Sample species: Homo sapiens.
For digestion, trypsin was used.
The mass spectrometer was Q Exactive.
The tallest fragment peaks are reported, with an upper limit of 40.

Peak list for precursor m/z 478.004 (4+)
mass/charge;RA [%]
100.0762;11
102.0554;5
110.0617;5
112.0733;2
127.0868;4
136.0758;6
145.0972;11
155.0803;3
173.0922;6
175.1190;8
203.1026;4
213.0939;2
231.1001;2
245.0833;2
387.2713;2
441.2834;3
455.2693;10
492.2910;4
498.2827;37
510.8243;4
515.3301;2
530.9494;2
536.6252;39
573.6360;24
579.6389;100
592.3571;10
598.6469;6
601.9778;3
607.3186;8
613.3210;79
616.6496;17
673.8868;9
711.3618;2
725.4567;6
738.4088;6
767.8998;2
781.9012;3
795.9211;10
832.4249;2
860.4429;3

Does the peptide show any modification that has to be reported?
None.

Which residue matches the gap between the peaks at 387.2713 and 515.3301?
Spacing 128.0588 -> glutamine (Q), residue mass 128.0586.

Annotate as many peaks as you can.
| m/z | ion |
|---|---|
| 102.0554 | Imm-E |
| 136.0758 | Imm-Y |
| 145.0972 | a2 |
| 155.0803 | b2-H2O |
| 173.0922 | b2 |
| 175.1190 | y1 |
| 387.2713 | y3 |
| 441.2834 | y7++ |
| 455.2693 | y10+++ |
| 498.2827 | y11+++ |
| 510.8243 | y8-NH3++ |
| 515.3301 | y4 |
| 536.6252 | y12+++ |
| 579.6389 | y13+++ |
| 592.3571 | y9-NH3++ |
| 613.3210 | y14+++ |
| 673.8868 | y10-NH3++ |
| 725.4567 | y6 |
| 738.4088 | y11-NH3++ |
| 795.9211 | y12-NH3++ |
| 860.4429 | y13-NH3++ |

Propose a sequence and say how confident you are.
1) ATEDEYYRRPLQVLR	99%

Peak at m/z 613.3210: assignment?
The peak at m/z 613.3210 is the ion y14+++, which here means the last 14 residues (TEDEYYRRPLQVLR), charge 3+.

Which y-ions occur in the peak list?
y1, y3, y4, y6, y7, y10, y11, y12, y13 and y14.